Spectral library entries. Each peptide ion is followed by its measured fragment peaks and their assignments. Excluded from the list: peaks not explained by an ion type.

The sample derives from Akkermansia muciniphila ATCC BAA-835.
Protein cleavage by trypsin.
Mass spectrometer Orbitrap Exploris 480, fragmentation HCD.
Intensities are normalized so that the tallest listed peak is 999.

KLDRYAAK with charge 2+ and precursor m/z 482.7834
101.107 → 52 <a1>
129.102 → 884 <y1-H2O>
129.114 → 47 <immonium R>
130.086 → 299 <y1-NH3>
147.112 → 486 <y1>
218.150 → 183 <y2>
242.187 → 36 <b2>
289.188 → 40 <y3>
357.214 → 67 <b3>
365.698 → 48 <b6-NH3^2>
374.211 → 84 <b6^2>
401.215 → 38 <b7-NH3^2>
409.730 → 156 <b7^2>
410.224 → 89 <y7-NH3^2>
418.733 → 260 <y7^2>
452.255 → 42 <y4>
473.774 → 263 <precursor-H2O^2>
474.269 → 869 <precursor-NH3^2>
513.314 → 32 <b4>
608.347 → 175 <y5>
676.370 → 32 <b5>
705.372 → 70 <y6-H2O>
706.355 → 74 <y6-NH3>
719.418 → 121 <a6>
723.377 → 547 <y6>
730.386 → 86 <b6-NH3>
747.415 → 278 <b6>
790.453 → 252 <a7>
801.418 → 135 <b7-NH3>
818.452 → 737 <b7>
836.461 → 999 <y7>
Confidence: 0.99

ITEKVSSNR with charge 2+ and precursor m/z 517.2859
102.055 → 35 <immonium E>
158.093 → 30 <y1-NH3>
175.119 → 111 <y1>
187.144 → 223 <a2>
197.129 → 166 <b2-H2O>
203.103 → 35 <internal TE-CO>
215.140 → 147 <b2>
231.097 → 46 <internal TE>
240.135 → 236 <internal EK-H2O>
258.144 → 73 <internal EK>
289.163 → 19 <y2>
326.171 → 121 <b3-H2O>
337.185 → 42 <y6-NH3^2>
341.183 → 22 <internal TEK-H2O>
344.180 → 23 <b3>
345.698 → 299 <y6^2>
357.212 → 19 <internal EKV>
359.193 → 52 <internal TEK>
376.194 → 83 <y3>
401.213 → 243 <y7-H2O^2>
410.220 → 165 <y7^2>
451.737 → 129 <y8-H2O^2>
458.258 → 38 <internal TEKV>
460.743 → 999 <y8^2>
463.225 → 767 <y4>
472.273 → 48 <b4>
508.280 → 219 <precursor-H2O^2>
545.273 → 36 <y5-NH3>
553.334 → 40 <b5-H2O>
562.294 → 862 <y5>
571.342 → 114 <b5>
673.367 → 21 <y6-NH3>
690.389 → 483 <y6>
801.423 → 23 <y7-H2O>
819.432 → 699 <y7>
903.450 → 28 <y8-NH3>
920.480 → 275 <y8>
Confidence: 0.99

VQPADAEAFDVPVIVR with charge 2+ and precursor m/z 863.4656
141.102 → 120 <internal PA-CO>
169.097 → 136 <internal PA>
175.119 → 128 <y1>
211.107 → 189 <b2-NH3>
228.134 → 508 <b2>
284.124 → 394 <internal PAD>
355.161 → 272 <internal PADA>
484.203 → 373 <internal PADAE>
555.237 → 262 <internal PADAEA>
583.392 → 589 <y5>
682.461 → 509 <y6>
749.898 → 999 <y14^2>
797.490 → 499 <y7>
944.557 → 705 <y8>
1015.592 → 777 <y9>
1144.636 → 433 <y10>
1215.674 → 327 <y11>
1330.697 → 368 <y12>
1401.741 → 142 <y13>
1498.789 → 942 <y14>
Confidence: 0.99

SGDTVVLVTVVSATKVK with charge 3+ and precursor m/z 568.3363
117.066 → 301 <a2>
129.102 → 407 <y1-H2O>
145.061 → 534 <b2>
147.113 → 138 <y1>
159.077 → 99 <internal SA>
171.149 → 94 <internal VV-CO>
173.128 → 243 <internal TV-CO>
185.165 → 235 <internal VL-CO>
199.145 → 118 <internal VV>
201.123 → 273 <internal TV>
213.159 → 290 <internal VL>
217.081 → 125 <internal DT>
230.151 → 91 <internal TK>
260.088 → 381 <b3>
298.139 → 120 <internal DTV-H2O>
300.192 → 160 <internal TVV>
312.228 → 157 <internal VVL>
316.152 → 126 <internal DTV>
343.124 → 233 <b4-H2O>
361.136 → 229 <b4>
413.278 → 145 <internal TVVL>
442.193 → 215 <b5-H2O>
460.202 → 138 <b5>
466.794 → 126 <y9^2>
475.323 → 141 <y4>
516.328 → 136 <y10^2>
541.260 → 121 <b6-H2O>
546.361 → 168 <y5>
559.274 → 203 <b6>
572.871 → 185 <y11^2>
622.405 → 268 <y12^2>
633.393 → 757 <y6>
654.345 → 126 <b7-H2O>
671.938 → 102 <y13^2>
732.461 → 877 <y7>
831.530 → 362 <y8>
854.461 → 128 <b9-H2O>
932.579 → 999 <y9>
1031.644 → 506 <y10>
1144.729 → 345 <y11>
Confidence: 0.99

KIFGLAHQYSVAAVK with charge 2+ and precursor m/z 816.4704
110.072 → 199 <immonium H>
129.102 → 796 <y1-H2O>
147.113 → 255 <y1>
246.182 → 123 <y2>
372.224 → 864 <b3-NH3>
388.256 → 114 <y4>
622.849 → 118 <b11^2>
658.365 → 216 <b12^2>
693.880 → 259 <b13^2>
695.874 → 297 <y13^2>
743.421 → 461 <b14^2>
807.463 → 999 <precursor-H2O^2>
1002.544 → 188 <y9>
1073.578 → 125 <y10>
1244.688 → 129 <b11>
Confidence: 0.99